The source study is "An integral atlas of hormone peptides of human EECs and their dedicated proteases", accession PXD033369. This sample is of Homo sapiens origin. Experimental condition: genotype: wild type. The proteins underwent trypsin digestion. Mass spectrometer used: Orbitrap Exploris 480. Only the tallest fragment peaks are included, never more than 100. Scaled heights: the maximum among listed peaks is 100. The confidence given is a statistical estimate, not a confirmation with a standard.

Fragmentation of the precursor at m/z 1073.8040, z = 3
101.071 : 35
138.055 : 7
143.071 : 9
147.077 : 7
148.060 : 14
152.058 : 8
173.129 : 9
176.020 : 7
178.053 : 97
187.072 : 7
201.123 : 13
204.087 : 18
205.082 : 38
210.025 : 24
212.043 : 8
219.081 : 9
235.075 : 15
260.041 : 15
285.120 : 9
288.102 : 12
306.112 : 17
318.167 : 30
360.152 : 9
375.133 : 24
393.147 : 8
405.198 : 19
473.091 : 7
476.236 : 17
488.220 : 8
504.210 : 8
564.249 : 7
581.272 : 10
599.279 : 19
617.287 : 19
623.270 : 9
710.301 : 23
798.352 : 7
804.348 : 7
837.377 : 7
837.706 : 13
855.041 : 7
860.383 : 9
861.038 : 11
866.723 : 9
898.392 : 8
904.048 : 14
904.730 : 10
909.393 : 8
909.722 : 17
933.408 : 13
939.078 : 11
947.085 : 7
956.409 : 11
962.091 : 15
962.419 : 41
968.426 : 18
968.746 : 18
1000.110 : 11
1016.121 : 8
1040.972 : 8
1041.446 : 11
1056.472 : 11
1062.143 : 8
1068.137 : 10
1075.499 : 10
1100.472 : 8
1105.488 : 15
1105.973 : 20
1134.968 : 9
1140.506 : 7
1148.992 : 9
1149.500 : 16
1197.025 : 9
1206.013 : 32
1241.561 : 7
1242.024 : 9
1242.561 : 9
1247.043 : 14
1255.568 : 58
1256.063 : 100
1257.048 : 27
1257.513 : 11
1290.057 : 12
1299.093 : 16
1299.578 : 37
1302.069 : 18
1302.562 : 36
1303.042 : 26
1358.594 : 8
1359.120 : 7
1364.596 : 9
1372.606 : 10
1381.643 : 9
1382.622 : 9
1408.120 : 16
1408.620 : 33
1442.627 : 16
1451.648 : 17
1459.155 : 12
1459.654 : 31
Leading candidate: SSQGGSLPSEEKGHPQEESEESNVSM(+15.99)ASLGE
Confidence: 0.99
Formula: C128H203N37O58S
Precursor error: +3.4 ppm
Protein: Secretogranin-1 (CHGB, P05060)
Protein positions: 293-323
Taxon: Homo sapiens
Cleavage: one end was not made by the enzyme
Peak annotations:
- Q immonium, 101.071
- a2, 147.077
- y1, 148.060
- y2-H2O, 187.072
- y2, 205.082
- b3-H2O, 285.120
- SM(+15.99)A-H2O internal, 288.102
- SM(+15.99)A internal, 306.112
- y3, 318.167
- b4, 360.152
- SM(+15.99)AS internal, 393.147
- y4, 405.198
- y5, 476.236
- b6, 504.210
- b7-H2O, 599.279
- b7, 617.287
- y6, 623.270
- y7, 710.301
- b20(2+), 1040.972
- b11-H2O, 1041.446
- parent-NH3(3+), 1068.137
- y11-CH4SO, 1075.499
- b21(2+), 1105.488
- b22(2+), 1148.992
- b22(2+) isotope, 1149.500
- b23-H2O(2+), 1197.025
- b23(2+), 1206.013
- b24-NH3(2+), 1247.043
- b24(2+), 1255.568
- b24(2+) isotope, 1256.063
- b25-H2O(2+), 1290.057
- y24(2+), 1302.069
- y24(2+) isotope, 1302.562
- y25(2+), 1358.594
- b14-NH3, 1364.596
- b26(2+), 1372.606
- b14, 1381.643
- b27(2+), 1408.120
- b27(2+) isotope, 1408.620
- b28-H2O(2+), 1442.627
- y28(2+), 1459.155
- y28(2+) isotope, 1459.654